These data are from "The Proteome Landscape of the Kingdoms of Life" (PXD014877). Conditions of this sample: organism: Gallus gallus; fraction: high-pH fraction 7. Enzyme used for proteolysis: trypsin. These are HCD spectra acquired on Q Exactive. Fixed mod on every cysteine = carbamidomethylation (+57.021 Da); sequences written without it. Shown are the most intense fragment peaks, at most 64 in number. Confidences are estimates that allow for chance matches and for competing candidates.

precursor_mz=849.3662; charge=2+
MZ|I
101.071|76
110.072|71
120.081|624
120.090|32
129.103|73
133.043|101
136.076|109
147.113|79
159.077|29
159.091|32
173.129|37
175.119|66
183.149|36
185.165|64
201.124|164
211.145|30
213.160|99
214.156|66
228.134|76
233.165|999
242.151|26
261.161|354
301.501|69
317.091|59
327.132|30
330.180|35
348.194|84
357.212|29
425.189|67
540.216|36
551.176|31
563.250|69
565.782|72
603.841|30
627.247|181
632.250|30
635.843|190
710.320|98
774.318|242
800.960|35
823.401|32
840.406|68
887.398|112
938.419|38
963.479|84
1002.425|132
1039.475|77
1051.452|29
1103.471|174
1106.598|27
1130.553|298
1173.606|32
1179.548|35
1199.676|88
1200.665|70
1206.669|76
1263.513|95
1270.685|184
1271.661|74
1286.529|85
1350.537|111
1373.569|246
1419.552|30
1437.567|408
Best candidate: FISSCTDLFSDMM[+15.9949]K
Estimated probability: 0.50
Also possible: FISSCTDLFSDM[+15.9949]MK (0.50)
Protein match: E3 UFM1-protein ligase 1 (UFL1, Q5ZMG1)
Species: Gallus gallus
Fragment assignments (best match): 120.081 [imm. F]; 129.103 [y1-18]; 133.043 [imm. C(cam)]; 147.113 [y1]; 173.129 [internal IS-28]; 201.124 [internal IS]; 233.165 [a2]; 261.161 [b2]; 330.180 [b3-18]; 348.194 [b3]; 425.189 [y3]; 540.216 [y4]; 563.250 [y5-64]; 627.247 [y5]; 632.250 [y10^2]; 710.320 [y6-64]; 774.318 [y6]; 823.401 [y7-64]; 887.398 [y7]; 1002.425 [y8]; 1039.475 [y9-64]; 1103.471 [y9]; 1263.513 [y10]; 1350.537 [y11]; 1373.569 [y12-64]; 1419.552 [y12-18]; 1437.567 [y12]